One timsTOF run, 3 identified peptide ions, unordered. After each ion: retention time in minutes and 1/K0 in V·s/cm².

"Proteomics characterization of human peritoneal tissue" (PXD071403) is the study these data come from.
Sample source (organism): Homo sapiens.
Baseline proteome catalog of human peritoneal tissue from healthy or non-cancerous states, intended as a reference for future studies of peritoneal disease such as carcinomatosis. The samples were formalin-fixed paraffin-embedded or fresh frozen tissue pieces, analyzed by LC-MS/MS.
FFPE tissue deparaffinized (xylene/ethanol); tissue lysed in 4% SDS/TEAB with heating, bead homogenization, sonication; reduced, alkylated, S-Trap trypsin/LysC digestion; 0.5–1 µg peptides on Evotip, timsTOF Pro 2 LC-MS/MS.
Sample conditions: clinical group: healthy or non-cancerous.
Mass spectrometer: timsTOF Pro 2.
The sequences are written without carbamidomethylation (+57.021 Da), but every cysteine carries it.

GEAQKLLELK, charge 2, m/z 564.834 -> 1/K0 0.863, RT 61.0 min
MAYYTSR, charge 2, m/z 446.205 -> 1/K0 0.768, RT 14.3 min
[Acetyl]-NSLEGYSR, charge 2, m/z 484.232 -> 1/K0 0.772, RT 26.9 min